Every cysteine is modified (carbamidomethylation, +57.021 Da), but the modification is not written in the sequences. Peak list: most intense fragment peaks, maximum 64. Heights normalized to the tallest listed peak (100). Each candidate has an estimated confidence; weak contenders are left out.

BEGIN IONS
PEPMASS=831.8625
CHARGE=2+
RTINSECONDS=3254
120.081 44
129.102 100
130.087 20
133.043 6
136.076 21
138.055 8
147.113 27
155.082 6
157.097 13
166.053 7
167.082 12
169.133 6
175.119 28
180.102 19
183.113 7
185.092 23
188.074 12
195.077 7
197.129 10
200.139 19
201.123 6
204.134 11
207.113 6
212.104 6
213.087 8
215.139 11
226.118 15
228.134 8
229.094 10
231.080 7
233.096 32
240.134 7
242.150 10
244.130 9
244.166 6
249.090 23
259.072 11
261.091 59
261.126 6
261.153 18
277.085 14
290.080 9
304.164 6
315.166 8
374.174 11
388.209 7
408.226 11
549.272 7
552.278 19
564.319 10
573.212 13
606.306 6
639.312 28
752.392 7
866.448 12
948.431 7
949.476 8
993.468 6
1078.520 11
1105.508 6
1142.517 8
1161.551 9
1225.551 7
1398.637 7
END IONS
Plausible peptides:
- MEIM(ox)EM(ox)NLSGSFNK (prob. 98%)
PTMs: oxidation on M4 and oxidation on M6
Molecular formula: C68H111N17O25S3
Theoretical neutral mass: 1661.7099 Da
Explained intensity: 49%
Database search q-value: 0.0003
Species: Treponema denticola
Neutral mass: 1661.710 Da
Order not fixed by the main ion series: M1-E2, E5-M6, G10-S11
Annotated peaks: {"immonium F": 120.081, "y1-H2O": 129.102, "y1-NH3": 130.087, "y1": 147.113, "a2": 233.096, "y2-NH3": 244.130, "b2": 261.091, "y2": 261.153, "int NLS": 315.166, "b3": 374.174, "y3": 408.226, "y5": 552.278, "y6": 639.312, "y7": 752.392, "y8": 866.448, "y9-CH4SO": 949.476, "y10-CH4SO": 1078.520, "y10": 1142.517, "y11-CH4SO": 1225.551}

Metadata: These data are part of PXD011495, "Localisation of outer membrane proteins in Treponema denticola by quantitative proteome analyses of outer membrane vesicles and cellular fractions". The sample was obtained from Treponema denticola ATCC 35405. Experimental condition: strain: ATCC 35405. Protease used: trypsin. How were the spectra acquired? On Q Exactive, using HCD.